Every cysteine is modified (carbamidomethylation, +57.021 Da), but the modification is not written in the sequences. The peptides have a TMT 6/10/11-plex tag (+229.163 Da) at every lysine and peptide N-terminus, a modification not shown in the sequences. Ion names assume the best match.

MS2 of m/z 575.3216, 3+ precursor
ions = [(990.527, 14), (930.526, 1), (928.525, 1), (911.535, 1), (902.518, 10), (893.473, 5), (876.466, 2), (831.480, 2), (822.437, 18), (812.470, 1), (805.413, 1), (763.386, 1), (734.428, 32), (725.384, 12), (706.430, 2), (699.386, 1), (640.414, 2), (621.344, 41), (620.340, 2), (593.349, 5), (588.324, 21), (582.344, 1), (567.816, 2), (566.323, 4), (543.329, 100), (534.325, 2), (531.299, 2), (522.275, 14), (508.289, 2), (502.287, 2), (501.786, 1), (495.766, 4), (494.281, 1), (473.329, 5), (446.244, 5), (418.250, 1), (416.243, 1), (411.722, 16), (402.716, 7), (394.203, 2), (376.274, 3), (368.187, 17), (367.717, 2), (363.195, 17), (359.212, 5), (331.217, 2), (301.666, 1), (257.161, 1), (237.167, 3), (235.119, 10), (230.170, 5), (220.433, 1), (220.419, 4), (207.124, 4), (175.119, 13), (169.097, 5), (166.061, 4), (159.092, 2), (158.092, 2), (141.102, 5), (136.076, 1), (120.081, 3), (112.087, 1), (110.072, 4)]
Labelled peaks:
175.119,y1 +R
531.299,y4 +GLW
588.324,y5 +G
725.384,y6 +H
363.195,y6(2+)
822.437,y7 +P
411.722,y7(2+)
893.473,y8 +A
990.527,y9 +P
495.766,y9(2+)
359.212,b1 +E
522.275,b2 +Y
621.344,b3 +V
734.428,b4 +I
831.480,b5 +P
902.518,b6 +A
158.092,y1-NH3
805.413,y7-NH3
331.217,a1
494.281,a2
593.349,a3
706.430,a4
141.102,int(PA-CO)
169.097,int(PA)
207.124,int(PH-CO)
235.119,int(PH)
110.072,imm H
112.087,imm R-NH3
136.076,imm Y
159.092,imm W
230.170,tag ion
Top hit: EYVIPAPHGGLWR
ID confidence: 99%
Modifications: only the fixed ones
Calculated mass: 1722.9409 Da
Bond coverage: 10 of 12
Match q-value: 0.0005
Species: Oceanidesulfovibrio marinus
Precursor neutral mass: 1722.943 Da
Stretches of unproven order: G10-W12

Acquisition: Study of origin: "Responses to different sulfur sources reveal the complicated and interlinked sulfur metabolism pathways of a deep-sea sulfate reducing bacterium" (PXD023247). This sample is of Oceanidesulfovibrio marinus origin. Sample details: run type: fraction series; strain: CS1; material: cells. Enzyme used for proteolysis: trypsin. Note that the data were acquired on Q Exactive Plus with HCD fragmentation.